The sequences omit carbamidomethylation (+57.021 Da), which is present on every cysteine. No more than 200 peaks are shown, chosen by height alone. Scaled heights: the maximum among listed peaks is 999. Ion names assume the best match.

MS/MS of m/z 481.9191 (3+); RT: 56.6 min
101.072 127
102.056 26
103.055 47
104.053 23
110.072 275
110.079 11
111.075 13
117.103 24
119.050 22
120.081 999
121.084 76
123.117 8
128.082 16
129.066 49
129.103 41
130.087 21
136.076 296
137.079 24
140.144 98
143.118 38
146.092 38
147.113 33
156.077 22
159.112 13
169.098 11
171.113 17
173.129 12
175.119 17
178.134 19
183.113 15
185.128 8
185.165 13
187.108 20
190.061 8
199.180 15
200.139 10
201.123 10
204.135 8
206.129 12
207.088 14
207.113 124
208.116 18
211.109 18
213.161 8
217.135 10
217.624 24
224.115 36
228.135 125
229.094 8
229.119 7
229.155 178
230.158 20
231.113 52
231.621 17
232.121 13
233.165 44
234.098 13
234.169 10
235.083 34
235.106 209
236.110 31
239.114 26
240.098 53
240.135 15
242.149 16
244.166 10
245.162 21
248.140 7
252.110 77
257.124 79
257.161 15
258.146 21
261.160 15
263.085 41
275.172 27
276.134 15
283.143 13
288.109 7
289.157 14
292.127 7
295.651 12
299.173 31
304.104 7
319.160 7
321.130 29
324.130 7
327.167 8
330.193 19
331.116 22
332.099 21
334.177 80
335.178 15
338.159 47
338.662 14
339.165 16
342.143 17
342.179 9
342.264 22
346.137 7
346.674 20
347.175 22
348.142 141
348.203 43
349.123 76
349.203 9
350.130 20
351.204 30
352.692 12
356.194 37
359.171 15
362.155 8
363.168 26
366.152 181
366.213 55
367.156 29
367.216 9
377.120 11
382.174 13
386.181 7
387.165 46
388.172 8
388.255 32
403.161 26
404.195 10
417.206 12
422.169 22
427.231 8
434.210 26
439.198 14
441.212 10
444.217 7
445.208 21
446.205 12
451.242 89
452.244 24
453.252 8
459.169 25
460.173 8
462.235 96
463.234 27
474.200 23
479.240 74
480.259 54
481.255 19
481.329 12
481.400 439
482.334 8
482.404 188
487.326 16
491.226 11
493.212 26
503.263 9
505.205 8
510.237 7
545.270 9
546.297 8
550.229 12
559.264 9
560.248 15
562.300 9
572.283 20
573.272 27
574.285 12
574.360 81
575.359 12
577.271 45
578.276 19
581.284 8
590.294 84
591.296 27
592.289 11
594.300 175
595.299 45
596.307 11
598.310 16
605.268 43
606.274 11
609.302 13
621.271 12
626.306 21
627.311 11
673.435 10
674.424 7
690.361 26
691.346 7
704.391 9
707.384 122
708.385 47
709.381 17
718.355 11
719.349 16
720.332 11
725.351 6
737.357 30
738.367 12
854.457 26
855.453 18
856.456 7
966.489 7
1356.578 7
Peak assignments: 101.072 [immonium Q]; 110.072 [immonium H]; 111.075 [immonium H isotope]; 120.081 [immonium F]; 121.084 [immonium F isotope]; 136.076 [immonium Y]; 137.079 [immonium Y isotope]; 143.118 [internal AV-CO]; 171.113 [internal AV]; 200.139 [internal VQ-CO]; 207.113 [a2]; 208.116 [a2 isotope]; 224.115 [internal NH-CO]; 228.135 [internal VQ]; 229.094 [internal NN]; 229.155 [y2]; 230.158 [y2 isotope]; 233.165 [internal FL-CO]; 234.169 [internal FL-CO isotope]; 235.106 [b2]; 236.110 [b2 isotope]; 248.140 [internal QF-CO]; 252.110 [internal NH]; 257.124 [internal QQ]; 261.160 [internal FL]; 276.134 [internal QF]; 299.173 [internal AVQ]; 334.177 [b3]; 335.178 [b3 isotope]; 342.179 [internal LNN]; 348.203 [y3-H2O]; 349.203 [y3-H2O isotope]; 356.194 [internal VQQ]; 366.152 [internal NNH]; 366.213 [y3]; 367.156 [internal NNH isotope]; 367.216 [y3 isotope]; 404.195 [internal QQF]; 427.231 [internal AVQQ]; 445.208 [b4-NH3]; 462.235 [b4]; 479.240 [internal LNNH]; 480.259 [y4]; 503.263 [internal VQQF]; 562.300 [a5]; 572.283 [b5-H2O]; 573.272 [b5-NH3]; 577.271 [y5-NH3]; 578.276 [y5-NH3 isotope]; 590.294 [b5]; 591.296 [b5 isotope]; 594.300 [y5]; 595.299 [y5 isotope]; 596.307 [y5 2nd isotope]; 690.361 [y6-NH3]; 707.384 [y6]; 708.385 [y6 isotope]; 719.349 [b6-H2O]; 720.332 [b6-NH3]; 737.357 [b6]; 738.367 [b6 isotope]; 854.457 [y7]; 855.453 [y7 isotope]; 856.456 [y7 2nd isotope]
Peptide: YAVQQFLNNHPL
P(correct): 99%
Alternative assignments: none
PTMs: none
Chemical formula: C67H98N18O18
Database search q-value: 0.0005
Observed mass: 1442.735 Da
Termini: one end was not made by the enzyme
Residues whose order the peaks leave open: Y1-A2, P11-L12

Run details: Digested with trypsin. These are HCD spectra.